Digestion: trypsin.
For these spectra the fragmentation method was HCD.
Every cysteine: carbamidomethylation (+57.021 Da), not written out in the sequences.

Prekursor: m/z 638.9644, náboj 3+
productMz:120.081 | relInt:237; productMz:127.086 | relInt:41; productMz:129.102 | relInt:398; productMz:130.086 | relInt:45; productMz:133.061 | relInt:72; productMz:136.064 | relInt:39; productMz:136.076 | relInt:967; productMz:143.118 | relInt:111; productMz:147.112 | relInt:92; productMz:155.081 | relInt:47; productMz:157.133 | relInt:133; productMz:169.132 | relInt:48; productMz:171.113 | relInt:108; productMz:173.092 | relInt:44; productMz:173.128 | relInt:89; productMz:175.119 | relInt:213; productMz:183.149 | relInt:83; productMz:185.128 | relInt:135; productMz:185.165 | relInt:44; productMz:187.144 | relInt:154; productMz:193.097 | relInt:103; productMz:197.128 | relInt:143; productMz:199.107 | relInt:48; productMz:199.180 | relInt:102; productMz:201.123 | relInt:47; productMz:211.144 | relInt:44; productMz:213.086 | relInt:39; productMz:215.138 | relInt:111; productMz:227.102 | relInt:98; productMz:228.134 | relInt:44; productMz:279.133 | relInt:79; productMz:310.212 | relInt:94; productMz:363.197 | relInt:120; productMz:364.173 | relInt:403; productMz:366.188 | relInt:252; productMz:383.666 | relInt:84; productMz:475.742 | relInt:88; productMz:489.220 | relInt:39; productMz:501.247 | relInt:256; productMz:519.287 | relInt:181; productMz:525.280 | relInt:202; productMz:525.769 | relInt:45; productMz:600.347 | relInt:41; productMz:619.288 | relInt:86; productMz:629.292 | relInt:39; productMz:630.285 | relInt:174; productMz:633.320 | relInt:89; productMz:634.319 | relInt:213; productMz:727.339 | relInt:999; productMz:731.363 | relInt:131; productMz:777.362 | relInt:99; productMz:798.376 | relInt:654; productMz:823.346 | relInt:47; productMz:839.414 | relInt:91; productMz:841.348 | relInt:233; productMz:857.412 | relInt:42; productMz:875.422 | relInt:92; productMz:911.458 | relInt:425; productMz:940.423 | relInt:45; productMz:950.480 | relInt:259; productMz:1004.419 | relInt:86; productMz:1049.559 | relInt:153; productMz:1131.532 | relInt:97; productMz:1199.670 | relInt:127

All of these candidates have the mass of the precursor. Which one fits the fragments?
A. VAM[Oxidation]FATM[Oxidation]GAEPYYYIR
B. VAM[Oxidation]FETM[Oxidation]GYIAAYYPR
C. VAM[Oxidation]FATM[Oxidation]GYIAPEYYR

Option C: VAM[Oxidation]FATM[Oxidation]GYIAPEYYR. Ion matches (b and y): 4 for A, 2 for B and 11 for C.

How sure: 0.99
Fragment annotation: 120.081 (immonium F) | 136.076 (immonium Y) | 143.118 (a2) | 155.081 (int. AT-H2O) | 157.133 (int. IA-CO) | 171.113 (b2) | 173.092 (int. AT) | 175.119 (y1) | 185.128 (int. IA) | 199.107 (int. PE-CO) | 227.102 (int. PE) | 364.173 (y5^2) | 501.247 (y3) | 619.288 (b6-H2O) | 630.285 (y4) | 727.339 (y5) | 777.362 (b8-CH4SO) | 798.376 (y6) | 823.346 (b8-H2O) | 841.348 (b8) | 911.458 (y7) | 940.423 (b9-CH4SO) | 1004.419 (b9) | 1131.532 (y9)